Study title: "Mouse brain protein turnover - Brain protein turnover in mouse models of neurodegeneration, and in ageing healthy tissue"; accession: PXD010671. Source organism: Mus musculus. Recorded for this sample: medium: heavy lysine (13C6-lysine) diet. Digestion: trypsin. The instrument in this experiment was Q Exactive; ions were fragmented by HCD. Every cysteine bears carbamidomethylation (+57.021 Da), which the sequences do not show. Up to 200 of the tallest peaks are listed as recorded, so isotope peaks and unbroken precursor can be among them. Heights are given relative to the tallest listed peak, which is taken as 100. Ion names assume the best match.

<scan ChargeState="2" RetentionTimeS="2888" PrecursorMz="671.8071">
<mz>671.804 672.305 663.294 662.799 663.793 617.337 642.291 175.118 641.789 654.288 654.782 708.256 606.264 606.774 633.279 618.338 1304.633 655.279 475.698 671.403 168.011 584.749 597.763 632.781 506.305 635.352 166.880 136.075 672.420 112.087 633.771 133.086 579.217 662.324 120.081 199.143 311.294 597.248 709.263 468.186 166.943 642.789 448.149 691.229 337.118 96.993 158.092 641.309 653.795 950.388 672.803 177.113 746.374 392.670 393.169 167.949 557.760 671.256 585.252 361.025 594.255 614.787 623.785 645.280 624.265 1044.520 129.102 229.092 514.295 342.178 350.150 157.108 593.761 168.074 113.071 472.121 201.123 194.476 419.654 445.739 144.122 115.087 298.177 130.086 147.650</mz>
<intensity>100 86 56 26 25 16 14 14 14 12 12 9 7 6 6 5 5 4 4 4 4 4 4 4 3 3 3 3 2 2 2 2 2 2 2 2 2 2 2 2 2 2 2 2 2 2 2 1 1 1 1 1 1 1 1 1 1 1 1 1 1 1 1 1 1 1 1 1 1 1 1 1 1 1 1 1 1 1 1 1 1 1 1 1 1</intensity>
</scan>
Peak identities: y1 (175.118) | y4 (506.305) | y5 (635.352) | y10^2 (557.760) | y11^2 (614.787) | b2 (229.092) | b3 (342.178) | b7 (708.256) | b9 (950.388) | y1-H2O (157.108) | y1-NH3 (158.092) | y5-H2O (617.337) | y6-H2O^2 (392.670) | y11-NH3^2 (606.264) | b7-NH3 (691.229) | prec-H2O^2 (662.799) | prec-NH3^2 (663.294) | prec^2 (671.804) | Imm-R-NH3 (112.087) | Imm-F (120.081) | y6-H2O^2 iso1 (393.169) | y5-H2O iso1 (618.338) | prec-NH3^2 iso1 (663.793) | prec^2 iso1 (672.305) | prec^2 iso2 (672.803) | b7 iso1 (709.263)
Assignment: NNLAGAEELFAR plus a calcium ion in place of two protons (+37.947 Da), site not determined
Certainty: high, 90%
Neutral mass: 1341.600 Da